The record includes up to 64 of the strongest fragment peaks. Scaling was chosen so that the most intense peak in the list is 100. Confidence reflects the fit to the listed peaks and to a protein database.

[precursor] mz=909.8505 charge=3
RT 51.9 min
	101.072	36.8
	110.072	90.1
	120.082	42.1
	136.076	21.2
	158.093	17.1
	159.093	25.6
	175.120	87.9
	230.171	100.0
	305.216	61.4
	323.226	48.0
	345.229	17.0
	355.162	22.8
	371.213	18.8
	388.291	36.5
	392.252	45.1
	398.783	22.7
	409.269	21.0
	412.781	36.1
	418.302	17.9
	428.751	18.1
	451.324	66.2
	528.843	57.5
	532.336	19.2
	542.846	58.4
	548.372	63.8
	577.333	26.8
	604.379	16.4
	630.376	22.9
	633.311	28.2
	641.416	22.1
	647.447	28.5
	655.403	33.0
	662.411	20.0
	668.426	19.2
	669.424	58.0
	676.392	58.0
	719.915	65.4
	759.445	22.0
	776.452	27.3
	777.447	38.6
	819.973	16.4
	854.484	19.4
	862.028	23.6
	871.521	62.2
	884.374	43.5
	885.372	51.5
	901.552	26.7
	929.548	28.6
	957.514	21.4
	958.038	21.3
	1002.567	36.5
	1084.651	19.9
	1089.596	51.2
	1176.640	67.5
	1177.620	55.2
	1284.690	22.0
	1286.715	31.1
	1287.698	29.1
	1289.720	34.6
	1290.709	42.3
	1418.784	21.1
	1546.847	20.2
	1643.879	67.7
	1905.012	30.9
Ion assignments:
mz,ion
175.120,y1 +R
345.229,y3 +AV
630.376,y5 +VW
871.521,y8 +GAI
1002.567,y9 +M
1089.596,y10 +S
1176.640,y11 +S
1289.720,y12 +L
1418.784,y13 +E
1546.847,y15 +GA
1643.879,y16 +P
392.252,b1 +(+304.21)-S
412.781,b2 2+ +K(+304.21)
1084.651,b4 +PY
542.846,b4 2+
655.403,b7 2+ +PGA
719.915,b8 2+ +E
776.452,b9 2+ +L
819.973,b10 2+ +S
957.514,b13 2+ +SMG
158.093,y1-NH3
854.484,y8-NH3
355.162,internal PGAE
136.076,imm Y
159.093,imm W
305.216,intact tag
What it could be: {"(+304.21)-SK(+304.21)PYPGAELSSMGAIVWAVR": "firm"}
PTMs: a TMTpro tag on the N-terminus and a TMTpro tag on K2
Calculated monoisotopic mass: 2726.5075 Da
Matched intensity: 41%
Bonds covered: 14 of 19
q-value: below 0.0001
Protein match: Signal-induced proliferation-associated 1-like protein 1 (Sipa1l1, Q8C0T5)
Protein's organism: Mus musculus
Neutral mass: 2726.530 Da
Stretches of unproven order: P3-Y4, G6-A7, A14-I15, V16-W17, A18-V19

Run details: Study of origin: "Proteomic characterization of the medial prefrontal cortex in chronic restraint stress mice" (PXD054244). Sample: Mus musculus. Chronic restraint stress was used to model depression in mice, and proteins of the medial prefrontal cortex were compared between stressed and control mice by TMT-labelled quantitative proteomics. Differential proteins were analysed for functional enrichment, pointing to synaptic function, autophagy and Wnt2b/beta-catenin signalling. Experimental condition: material: medial prefrontal cortex. The peptides result from digestion with trypsin. MS/MS acquired on Orbitrap Fusion Lumos.